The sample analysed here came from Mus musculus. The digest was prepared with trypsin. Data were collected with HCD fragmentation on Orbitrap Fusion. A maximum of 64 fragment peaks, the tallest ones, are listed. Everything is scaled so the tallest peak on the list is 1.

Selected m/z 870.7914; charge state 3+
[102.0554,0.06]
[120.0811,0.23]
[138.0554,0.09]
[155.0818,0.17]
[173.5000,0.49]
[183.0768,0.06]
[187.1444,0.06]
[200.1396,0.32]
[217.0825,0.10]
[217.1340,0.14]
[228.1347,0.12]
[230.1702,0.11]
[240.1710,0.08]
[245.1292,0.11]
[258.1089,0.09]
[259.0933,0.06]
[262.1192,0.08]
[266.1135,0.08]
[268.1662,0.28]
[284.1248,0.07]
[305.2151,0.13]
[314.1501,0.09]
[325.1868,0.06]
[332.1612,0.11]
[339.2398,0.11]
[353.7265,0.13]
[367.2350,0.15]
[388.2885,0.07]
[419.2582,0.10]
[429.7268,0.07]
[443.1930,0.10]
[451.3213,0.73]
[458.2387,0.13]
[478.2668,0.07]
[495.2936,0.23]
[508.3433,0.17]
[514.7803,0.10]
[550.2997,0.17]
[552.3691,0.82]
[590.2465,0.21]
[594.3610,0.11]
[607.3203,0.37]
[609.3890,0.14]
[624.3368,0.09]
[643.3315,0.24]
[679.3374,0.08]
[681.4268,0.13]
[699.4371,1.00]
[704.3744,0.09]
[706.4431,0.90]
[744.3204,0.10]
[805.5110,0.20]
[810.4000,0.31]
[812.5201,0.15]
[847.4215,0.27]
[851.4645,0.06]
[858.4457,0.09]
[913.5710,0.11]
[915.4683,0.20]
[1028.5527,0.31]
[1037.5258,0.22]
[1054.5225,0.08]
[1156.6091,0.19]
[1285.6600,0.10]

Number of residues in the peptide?
It contains 21 residues.

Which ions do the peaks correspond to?
y1	451.32
y2	552.37
y3	699.44
y4	812.52
y5	913.57
b2	228.13
b3	325.19
b5	495.29
b6	594.36
b8	851.46
b10	1037.53
y3-H2O	681.43
b5-NH3	478.27
a2	200.14
GEP-H2O internal	266.11
LPG internal	268.17
GEP internal	284.12
PFS-H2O internal	314.15
PFS internal	332.16
PGLV internal	367.24
PFSEE internal	590.25
PGLVQE internal	624.34
imm. E	102.06
imm. F	120.08
cleaved tag	305.22

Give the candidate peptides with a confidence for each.
NLPGLVQEGEPFSEEATLFTK[TMTpro] (99%)

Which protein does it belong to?
Staphylococcal nuclease domain-containing protein 1 (Snd1, Q78PY7), residues 566 to 586.

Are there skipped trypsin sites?
Missed cleavages: none.